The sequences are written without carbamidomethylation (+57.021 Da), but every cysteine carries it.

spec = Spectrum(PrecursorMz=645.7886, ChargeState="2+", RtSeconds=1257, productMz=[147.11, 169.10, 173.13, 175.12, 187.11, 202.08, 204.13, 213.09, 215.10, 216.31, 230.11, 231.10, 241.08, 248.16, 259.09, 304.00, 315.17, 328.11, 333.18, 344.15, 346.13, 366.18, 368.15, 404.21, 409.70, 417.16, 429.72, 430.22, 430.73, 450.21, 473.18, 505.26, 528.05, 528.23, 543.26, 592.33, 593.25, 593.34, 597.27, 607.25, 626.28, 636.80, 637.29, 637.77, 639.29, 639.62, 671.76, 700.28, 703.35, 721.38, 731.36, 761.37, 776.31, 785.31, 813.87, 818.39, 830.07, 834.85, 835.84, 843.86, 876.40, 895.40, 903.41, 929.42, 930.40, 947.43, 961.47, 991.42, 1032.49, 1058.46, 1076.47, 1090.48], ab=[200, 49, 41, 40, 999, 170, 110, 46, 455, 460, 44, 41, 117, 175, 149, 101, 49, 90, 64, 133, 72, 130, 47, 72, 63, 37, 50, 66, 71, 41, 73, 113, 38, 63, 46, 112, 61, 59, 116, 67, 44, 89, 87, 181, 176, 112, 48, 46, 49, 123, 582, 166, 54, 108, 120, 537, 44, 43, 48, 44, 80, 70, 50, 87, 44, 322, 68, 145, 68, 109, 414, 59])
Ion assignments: {"y1": 147.11, "a2": 187.11, "y2": 204.13, "int. ET-H2O": 213.09, "b2": 215.10, "int. ET": 231.10, "int. EE-H2O": 241.08, "int. EE": 259.09, "y3-H2O": 315.17, "int. EES-H2O": 328.11, "y3": 333.18, "b3": 344.15, "int. EES": 346.13, "y7 2+": 366.18, "y4": 404.21, "y8 2+": 409.70, "b4": 473.18, "y5": 505.26, "int. PETAE": 528.23, "y7": 731.36, "y8": 818.39, "y9-H2O": 929.42, "y9-NH3": 930.40, "y9": 947.43, "y10-H2O": 1058.46, "y10": 1076.47}
Best hit: DVEESPETAEGK (prob. 99%)
PTMs: none | Calculated mass: 1289.5623 Da | Precursor error: +0.3 ppm | Share of listed intensity explained: 56% | Protein match: Protein phosphatase 6 regulatory subunit 3 (PPP6R3, A0A3Q1MMR9) | Location: 838-849 | Taxon: Bos taurus
Another precursor seems to contribute: SNVDDPDVSESK, charge 2, m/z 646.29; its peaks: b2 202.08, y7 761.37, y8 876.40, y9 991.42, y10 1090.48

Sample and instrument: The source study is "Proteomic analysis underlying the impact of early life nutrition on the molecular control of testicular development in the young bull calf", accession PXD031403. The material is from Bos taurus. Cleavage enzyme: trypsin. The fragmentation method was HCD, and the measurements were made on Q Exactive.